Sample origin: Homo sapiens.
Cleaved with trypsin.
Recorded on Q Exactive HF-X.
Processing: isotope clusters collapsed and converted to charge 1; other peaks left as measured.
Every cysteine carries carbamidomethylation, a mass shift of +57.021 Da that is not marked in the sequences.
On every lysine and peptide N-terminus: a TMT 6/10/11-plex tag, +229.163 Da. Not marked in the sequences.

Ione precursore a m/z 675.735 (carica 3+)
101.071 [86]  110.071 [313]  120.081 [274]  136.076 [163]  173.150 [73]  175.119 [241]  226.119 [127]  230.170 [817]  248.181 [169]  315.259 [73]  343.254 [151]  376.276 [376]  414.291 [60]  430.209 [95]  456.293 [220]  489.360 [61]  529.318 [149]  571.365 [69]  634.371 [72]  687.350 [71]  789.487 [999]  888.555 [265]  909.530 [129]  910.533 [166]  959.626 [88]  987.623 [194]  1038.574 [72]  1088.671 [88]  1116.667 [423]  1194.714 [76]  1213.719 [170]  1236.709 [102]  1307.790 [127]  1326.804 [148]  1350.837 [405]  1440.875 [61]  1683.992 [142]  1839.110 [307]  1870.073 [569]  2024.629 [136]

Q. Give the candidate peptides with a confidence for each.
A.
- SKDVVEPLLRPQW, probability 0.99

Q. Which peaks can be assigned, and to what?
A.
101.071,Q immonium
230.170,tag ion
430.209,y3
789.487,b3
888.555,b4
909.530,y7
959.626,a5
987.623,b5
1038.574,y8
1088.671,a6
1116.667,b6
1213.719,b7
1236.709,y10
1326.804,b8

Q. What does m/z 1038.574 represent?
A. m/z 1038.574 is y8: the last 8 residues (EPLLRPQW), charge 1+.

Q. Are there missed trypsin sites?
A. 1 left uncut: after K2.

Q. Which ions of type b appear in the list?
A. b3, b4, b5, b6, b7 and b8.